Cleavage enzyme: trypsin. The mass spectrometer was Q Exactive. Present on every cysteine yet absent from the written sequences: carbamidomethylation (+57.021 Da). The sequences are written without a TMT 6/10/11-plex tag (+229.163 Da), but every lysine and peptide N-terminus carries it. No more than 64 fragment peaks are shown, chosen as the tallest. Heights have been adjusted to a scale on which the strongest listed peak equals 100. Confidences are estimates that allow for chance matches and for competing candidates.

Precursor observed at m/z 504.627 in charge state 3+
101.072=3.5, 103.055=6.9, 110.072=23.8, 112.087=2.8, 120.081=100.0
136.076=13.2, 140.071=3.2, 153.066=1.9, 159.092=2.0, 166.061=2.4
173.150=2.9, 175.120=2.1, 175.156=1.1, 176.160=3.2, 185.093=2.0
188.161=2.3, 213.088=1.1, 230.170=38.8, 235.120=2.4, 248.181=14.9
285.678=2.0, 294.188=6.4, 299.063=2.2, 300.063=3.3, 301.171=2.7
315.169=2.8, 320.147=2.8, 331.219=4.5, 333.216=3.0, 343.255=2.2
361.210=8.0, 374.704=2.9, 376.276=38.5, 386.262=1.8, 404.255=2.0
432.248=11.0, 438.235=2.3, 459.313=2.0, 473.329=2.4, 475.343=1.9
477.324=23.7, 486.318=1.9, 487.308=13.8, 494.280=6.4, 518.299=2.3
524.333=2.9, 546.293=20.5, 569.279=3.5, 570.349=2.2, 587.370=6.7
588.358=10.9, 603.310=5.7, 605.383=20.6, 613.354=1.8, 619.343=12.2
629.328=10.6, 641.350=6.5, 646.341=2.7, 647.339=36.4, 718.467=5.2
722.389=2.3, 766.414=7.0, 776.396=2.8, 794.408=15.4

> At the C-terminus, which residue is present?
Lysine (K).

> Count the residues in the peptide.
9 residues.

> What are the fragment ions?
* 376.28 = y1
* 477.32 = y2
* 605.38 = y3
* 718.47 = y4
* 361.21 = b1
* 432.25 = b2
* 546.29 = b3
* 647.34 = b4
* 794.41 = b5
* 459.31 = y2-H2O
* 587.37 = y3-H2O
* 588.36 = y3-NH3
* 294.19 = y3-H2O++
* 629.33 = b4-H2O
* 776.40 = b5-H2O
* 333.22 = a1
* 404.26 = a2
* 518.30 = a3
* 619.34 = a4
* 766.41 = a5
* 101.07 = immonium Q
* 120.08 = immonium F
* 230.17 = intact tag

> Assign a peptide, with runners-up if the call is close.
1. MANTFIQTK (almost certain, 99%)

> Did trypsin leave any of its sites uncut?
There are none.

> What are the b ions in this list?
b1, b2, b3, b4 and b5.

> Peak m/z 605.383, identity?
The signal at m/z 605.383 is annotated y3: the last 3 residues (QTK), charge 1+.